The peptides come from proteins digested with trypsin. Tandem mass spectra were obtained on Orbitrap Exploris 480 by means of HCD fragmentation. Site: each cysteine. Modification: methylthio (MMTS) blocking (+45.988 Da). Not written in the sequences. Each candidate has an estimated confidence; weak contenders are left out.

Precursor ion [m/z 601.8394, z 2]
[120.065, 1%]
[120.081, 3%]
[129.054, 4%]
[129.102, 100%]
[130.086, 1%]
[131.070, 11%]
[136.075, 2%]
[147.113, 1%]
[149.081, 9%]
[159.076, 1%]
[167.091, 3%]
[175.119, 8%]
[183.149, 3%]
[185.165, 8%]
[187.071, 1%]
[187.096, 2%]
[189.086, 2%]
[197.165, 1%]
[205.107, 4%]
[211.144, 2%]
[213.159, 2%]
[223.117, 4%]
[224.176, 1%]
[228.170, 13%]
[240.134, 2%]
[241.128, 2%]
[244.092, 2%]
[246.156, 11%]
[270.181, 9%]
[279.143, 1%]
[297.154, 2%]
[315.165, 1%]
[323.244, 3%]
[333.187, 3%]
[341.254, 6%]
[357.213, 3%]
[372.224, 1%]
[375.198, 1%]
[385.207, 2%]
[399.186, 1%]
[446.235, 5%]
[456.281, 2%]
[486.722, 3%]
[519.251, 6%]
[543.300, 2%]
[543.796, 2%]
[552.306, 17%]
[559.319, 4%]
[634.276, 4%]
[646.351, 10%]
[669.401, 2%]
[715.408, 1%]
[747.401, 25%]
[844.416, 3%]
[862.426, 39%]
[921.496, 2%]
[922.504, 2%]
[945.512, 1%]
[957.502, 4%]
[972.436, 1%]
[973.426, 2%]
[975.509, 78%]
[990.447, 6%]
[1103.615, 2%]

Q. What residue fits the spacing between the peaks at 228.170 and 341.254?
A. A difference of 113.084 is observed; it matches leucine or isoleucine (L/I), residue mass 113.084.

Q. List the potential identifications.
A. VKLDTSIAEAR (99%)

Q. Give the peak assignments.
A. {"y1+": 175.119, "y2+": 246.156, "y3+": 375.198, "y4+": 446.235, "y5+": 559.319, "y6+": 646.351, "y7+": 747.401, "y8+": 862.426, "y9+": 975.509, "y10++": 552.306, "b2+": 228.170, "b3+": 341.254, "b4+": 456.281, "y6-NH3++": 315.165, "y8-H2O+": 844.416, "y9-H2O+": 957.502, "y10-H2O++": 543.300, "y10-NH3++": 543.796, "b2-NH3+": 211.144, "b3-H2O+": 323.244, "int(TS)": 189.086, "int(KLD)": 357.213, "int(IAEA)": 385.207}

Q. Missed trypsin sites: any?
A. Yes, 1; the enzyme did not cut after K2.

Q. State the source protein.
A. Uncharacterized protein (Mp_4g15120, A0AAF6BA33), residues 772 to 782 (other genes whose proteins hold it: 1).